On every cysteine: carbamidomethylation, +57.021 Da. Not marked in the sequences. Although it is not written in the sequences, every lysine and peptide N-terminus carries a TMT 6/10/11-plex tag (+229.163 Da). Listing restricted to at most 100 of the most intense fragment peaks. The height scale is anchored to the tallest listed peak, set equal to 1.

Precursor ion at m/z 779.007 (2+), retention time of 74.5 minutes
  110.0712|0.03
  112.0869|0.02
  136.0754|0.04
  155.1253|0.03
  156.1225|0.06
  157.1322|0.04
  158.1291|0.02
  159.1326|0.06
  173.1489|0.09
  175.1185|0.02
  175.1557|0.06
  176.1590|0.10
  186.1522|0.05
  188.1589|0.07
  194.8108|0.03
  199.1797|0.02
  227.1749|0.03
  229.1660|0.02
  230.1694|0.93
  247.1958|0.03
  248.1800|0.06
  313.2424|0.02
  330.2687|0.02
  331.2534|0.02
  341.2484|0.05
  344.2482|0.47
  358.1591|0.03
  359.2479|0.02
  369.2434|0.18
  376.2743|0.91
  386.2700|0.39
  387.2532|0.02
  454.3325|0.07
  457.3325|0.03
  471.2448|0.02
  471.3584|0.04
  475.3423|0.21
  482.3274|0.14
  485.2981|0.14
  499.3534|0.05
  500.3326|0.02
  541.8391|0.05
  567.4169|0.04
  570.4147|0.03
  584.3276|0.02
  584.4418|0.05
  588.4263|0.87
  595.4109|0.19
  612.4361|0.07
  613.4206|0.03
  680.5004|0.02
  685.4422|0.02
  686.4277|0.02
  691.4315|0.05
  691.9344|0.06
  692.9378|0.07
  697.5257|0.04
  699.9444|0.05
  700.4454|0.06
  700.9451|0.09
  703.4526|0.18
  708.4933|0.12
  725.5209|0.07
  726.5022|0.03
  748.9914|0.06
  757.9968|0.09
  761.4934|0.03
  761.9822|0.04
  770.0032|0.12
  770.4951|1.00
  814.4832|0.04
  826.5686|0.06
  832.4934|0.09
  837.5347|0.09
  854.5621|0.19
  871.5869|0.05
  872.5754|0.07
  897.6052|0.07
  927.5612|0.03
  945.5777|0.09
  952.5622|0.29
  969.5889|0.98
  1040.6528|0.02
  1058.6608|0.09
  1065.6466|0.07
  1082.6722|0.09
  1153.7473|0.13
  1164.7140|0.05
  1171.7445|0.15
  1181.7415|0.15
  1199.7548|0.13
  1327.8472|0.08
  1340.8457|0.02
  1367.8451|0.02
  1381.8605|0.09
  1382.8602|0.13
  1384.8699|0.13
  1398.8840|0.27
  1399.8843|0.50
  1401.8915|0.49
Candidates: {"RLLLEDLVK": 0.99}
PTMs: only the fixed ones | Elemental formula: C66[13C]8H131N15[15N]2O18 | Taxon: Mus musculus | Stretches of unproven order: none
Peaks accounted for: 770.4951 (precursor-NH3(2+)); 969.5889 (b6); 230.1694 (tag ion); 376.2743 (y1); 588.4263 (y3); 386.2700 (b1); 952.5622 (b6-NH3); 475.3423 (y2); 854.5621 (b5); 595.4109 (b3-NH3); 703.4526 (y4); 1181.7415 (b8); 1171.7445 (y8); 485.2981 (b6(2+)); 482.3274 (b2-NH3); 1153.7473 (a8); 708.4933 (b4-NH3); 770.0032 (precursor-H2O(2+)); 945.5777 (y6); 832.4934 (y5); 837.5347 (b5-NH3); 1058.6608 (y7); 1082.6722 (b7); 612.4361 (b3); 1065.6466 (b7-NH3); 725.5209 (b4); 826.5686 (a5); 499.3534 (b2); 584.4418 (a3); 541.8391 (b7(2+)); 1164.7140 (b8-NH3); 471.3584 (a2); 697.5257 (a4); 814.4832 (y5-H2O); 570.4147 (y3-H2O); 927.5612 (y6-H2O); 358.1591 (int. LED); 227.1749 (int. LL); 457.3325 (y2-H2O); 685.4422 (y4-H2O); 686.4277 (y4-NH3); 359.2479 (y1-NH3); 471.2448 (int. LLED); 1040.6528 (y7-H2O); 199.1797 (int. LL-CO); 112.0869 (immonium R-NH3)

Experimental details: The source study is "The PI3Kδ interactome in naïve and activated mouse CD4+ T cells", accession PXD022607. Biological source: Mus musculus. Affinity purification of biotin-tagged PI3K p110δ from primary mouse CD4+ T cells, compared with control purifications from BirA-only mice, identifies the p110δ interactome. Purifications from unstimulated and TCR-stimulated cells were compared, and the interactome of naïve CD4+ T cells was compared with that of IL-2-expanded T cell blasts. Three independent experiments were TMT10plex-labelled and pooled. Cleaved with trypsin. Acquisition details: instrument Q Exactive Plus, fragmentation HCD.